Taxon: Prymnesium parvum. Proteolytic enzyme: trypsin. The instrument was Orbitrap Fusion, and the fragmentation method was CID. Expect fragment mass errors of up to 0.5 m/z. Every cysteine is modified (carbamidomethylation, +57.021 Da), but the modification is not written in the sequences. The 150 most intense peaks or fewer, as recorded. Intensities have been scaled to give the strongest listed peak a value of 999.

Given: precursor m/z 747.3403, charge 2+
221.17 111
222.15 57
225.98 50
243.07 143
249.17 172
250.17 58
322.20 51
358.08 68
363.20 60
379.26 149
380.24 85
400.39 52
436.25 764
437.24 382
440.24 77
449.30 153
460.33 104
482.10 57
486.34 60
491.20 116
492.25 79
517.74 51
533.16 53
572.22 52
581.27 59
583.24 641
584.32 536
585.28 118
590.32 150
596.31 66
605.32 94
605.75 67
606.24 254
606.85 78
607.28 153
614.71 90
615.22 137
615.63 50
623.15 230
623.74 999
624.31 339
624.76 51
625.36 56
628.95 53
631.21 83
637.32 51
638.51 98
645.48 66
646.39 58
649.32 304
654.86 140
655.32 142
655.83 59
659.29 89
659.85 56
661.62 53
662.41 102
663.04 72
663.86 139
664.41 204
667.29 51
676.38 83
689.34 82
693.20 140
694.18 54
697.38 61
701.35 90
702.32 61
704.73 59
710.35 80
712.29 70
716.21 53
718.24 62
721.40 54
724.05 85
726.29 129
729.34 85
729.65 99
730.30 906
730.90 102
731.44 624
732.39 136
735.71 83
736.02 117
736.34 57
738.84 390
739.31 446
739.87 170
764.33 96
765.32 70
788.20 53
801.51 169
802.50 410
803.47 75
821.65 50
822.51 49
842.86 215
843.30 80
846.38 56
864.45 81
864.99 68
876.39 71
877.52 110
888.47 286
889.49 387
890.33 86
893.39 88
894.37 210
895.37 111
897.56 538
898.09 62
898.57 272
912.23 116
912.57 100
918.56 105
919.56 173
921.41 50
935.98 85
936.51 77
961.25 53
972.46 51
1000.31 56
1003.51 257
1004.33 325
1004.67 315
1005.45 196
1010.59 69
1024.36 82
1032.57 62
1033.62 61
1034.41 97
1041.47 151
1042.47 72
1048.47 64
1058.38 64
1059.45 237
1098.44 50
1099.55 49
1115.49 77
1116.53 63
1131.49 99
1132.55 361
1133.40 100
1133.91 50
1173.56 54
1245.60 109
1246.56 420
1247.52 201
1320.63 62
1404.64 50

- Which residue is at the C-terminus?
  R, arginine.

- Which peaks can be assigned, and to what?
  322.20 (y2); 379.26 (y3); 436.25 (y4); 583.24 (y5); 730.30 (y6); 801.51 (y7); 888.47 (y8); 1003.51 (y9); 1131.49 (y10); 1245.60 (y11); 623.74 (y11^2); 249.17 (b2); 363.20 (b3); 491.20 (b4); 606.24 (b5); 693.20 (b6); 764.33 (b7); 1058.38 (b9); 1115.49 (b10); 893.39 (b8-H2O); 894.37 (b8-NH3); 1041.47 (b9-NH3); 1098.44 (b10-NH3); 221.17 (a2); 736.34 (a7); 739.31 (precursor-NH3^2); 694.18 (b6 iso1); 895.37 (b8-NH3 iso1); 1042.47 (b9-NH3 iso1); 1116.53 (b10 iso1)

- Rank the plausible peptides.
  1. TFNQDSAFFGGFR (prob. 0.99)

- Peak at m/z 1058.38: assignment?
  mz=1058.38; ion=b9; description=the first 9 residues (TFNQDSAFF), charge 1+

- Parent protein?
  Tim44-like domain-containing protein (AB1Y20_004912, A0AB34IYE8), residues 170 to 182.

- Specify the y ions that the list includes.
  y2, y3, y4, y5, y6, y7, y8, y9, y10 and y11.